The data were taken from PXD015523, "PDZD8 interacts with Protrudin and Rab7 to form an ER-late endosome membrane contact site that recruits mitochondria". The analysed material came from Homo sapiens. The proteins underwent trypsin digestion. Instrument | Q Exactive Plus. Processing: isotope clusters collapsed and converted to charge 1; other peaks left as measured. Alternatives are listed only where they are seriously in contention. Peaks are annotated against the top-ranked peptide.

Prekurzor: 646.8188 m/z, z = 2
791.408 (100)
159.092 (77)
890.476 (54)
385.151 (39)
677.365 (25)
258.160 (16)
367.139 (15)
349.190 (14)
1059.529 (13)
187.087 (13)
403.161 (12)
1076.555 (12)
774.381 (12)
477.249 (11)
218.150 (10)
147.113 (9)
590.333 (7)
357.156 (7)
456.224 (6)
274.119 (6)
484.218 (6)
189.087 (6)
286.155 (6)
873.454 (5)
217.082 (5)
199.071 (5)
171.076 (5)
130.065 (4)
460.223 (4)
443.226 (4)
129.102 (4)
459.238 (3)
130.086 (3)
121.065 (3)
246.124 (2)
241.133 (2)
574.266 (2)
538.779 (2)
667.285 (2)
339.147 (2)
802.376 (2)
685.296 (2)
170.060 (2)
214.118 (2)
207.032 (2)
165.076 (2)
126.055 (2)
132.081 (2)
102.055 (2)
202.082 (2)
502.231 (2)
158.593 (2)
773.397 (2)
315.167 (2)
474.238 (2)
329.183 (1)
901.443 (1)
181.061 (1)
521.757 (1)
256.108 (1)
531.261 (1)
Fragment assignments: 147.113 y1 +K, 218.150 y2 +A, 349.190 y3 +M, 477.249 y4 +Q, 590.333 y5 +L, 677.365 y6 +S, 791.408 y7 +N, 890.476 y8 +V, 1076.555 y9 +W, 538.779 y9 2+, 217.082 b2 +ES, 403.161 b3 +W, 502.231 b4 +V, 129.102 y1-H2O, 130.086 y1-NH3, 459.238 y4-H2O, 460.223 y4-NH3, 773.397 y7-H2O, 774.381 y7-NH3, 873.454 y8-NH3, 1059.529 y9-NH3, 199.071 b2-H2O, 385.151 b3-H2O, 484.218 b4-H2O, 685.296 b6-H2O, 102.055 a1, 189.087 a2, 474.238 a4, 202.082 int(NS), 214.118 int(VN), 246.124 int(SW-CO), 256.108 int(SW-H2O), 258.160 int(WV-CO), 274.119 int(SW), 286.155 int(WV), 315.167 int(NSL), 329.183 int(SLQ), 443.226 int(NSLQ), 159.092 imm. W
Peptide call: ESWVNSLQMAK - very high, 99%
Theoretical neutral mass: 1291.6231 Da
Matched intensity: 86%
Backbone bonds with an ion: 9 of 10
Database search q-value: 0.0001
From protein: Rho guanine nucleotide exchange factor 10 (ARHGEF10, O15013)
Protein positions: 841-851
Taxon: Homo sapiens
Observed mass: 1291.623 Da